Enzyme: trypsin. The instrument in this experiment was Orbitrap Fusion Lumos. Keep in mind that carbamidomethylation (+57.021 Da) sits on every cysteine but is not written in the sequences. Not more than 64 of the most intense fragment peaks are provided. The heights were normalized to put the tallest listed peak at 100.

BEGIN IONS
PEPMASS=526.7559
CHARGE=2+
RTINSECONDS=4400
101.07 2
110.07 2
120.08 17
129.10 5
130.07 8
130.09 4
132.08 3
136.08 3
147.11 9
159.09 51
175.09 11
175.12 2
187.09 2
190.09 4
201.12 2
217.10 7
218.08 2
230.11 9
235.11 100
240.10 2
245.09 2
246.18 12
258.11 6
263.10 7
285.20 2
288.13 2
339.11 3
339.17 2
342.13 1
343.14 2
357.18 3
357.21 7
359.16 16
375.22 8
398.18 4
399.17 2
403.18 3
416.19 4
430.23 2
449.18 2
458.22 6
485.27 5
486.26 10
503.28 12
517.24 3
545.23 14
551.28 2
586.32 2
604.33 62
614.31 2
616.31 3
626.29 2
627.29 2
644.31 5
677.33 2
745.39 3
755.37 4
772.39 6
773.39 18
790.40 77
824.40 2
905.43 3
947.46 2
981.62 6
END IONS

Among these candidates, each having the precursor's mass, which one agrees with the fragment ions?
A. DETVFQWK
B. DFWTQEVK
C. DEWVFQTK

B, which is DFWTQEVK.

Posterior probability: 0.99
Fragment ions: 120.08 F immonium | 129.10 y1-18 | 130.09 y1-17 | 147.11 y1 | 159.09 W immonium | 230.11 internal TQ | 235.11 a2 | 240.10 internal QE-18 | 245.09 b2-18 | 246.18 y2 | 258.11 internal QE | 263.10 b2 | 288.13 internal WT | 339.17 internal QEV-18 | 357.18 internal QEV | 357.21 y3-18 | 359.16 internal TQE | 375.22 y3 | 398.18 internal WTQ-18 | 416.19 internal WTQ | 449.18 b3 | 458.22 internal TQEV | 485.27 y4-18 | 486.26 y4-17 | 503.28 y4 | 545.23 internal WTQE | 586.32 y5-18 | 604.33 y5 | 772.39 y6-18 | 773.39 y6-17 | 790.40 y6